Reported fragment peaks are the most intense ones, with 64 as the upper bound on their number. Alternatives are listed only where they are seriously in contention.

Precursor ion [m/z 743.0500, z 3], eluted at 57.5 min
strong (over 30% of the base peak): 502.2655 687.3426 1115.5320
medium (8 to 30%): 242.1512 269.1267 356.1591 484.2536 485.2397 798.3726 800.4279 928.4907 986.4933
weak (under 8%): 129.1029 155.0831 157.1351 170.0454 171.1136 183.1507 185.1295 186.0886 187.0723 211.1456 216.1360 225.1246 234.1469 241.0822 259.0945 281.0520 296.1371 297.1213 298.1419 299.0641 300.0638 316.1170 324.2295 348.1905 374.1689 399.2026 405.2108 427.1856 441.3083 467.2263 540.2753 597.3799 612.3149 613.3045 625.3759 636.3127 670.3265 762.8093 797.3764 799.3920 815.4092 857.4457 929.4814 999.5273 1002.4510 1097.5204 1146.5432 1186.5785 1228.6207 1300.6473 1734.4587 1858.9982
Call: LPAEEFLGEELALQGQPGNSK, probability 0.99
Bond coverage: 14 of 20
Organism: Homo sapiens
Neutral mass: 2226.128 Da
Assigned peaks:
129.1029 y1-H2O+
155.0831 int PG
157.1351 int LA-CO
171.1136 int LG
183.1507 a2+
185.1295 int LA
186.0886 int QG
187.0723 int GE
211.1456 b2+
216.1360 y2-H2O+
234.1469 y2+
241.0822 int EE-H2O
242.1512 int LQ
259.0945 int EE
269.1267 int PGN
298.1419 int PAE
316.1170 int GEE
348.1905 y3+
356.1591 int PGNS
399.2026 y8-H2O++
405.2108 y4+
427.1856 int PAEE
484.2536 y5-H2O+
485.2397 y5-NH3+
502.2655 y5+
540.2753 b5+
612.3149 y6-H2O+
613.3045 y6-NH3+
670.3265 y7-NH3+
687.3426 b6+
798.3726 y8-NH3+
800.4279 b7+
815.4092 y8+
857.4457 b8+
928.4907 y9+
986.4933 b9+
999.5273 y10+
1097.5204 b10-H2O+
1115.5320 b10+
1228.6207 b11+

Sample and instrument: The biological source of the sample is Homo sapiens. Protease for the digest: trypsin. Precursors were fragmented using HCD.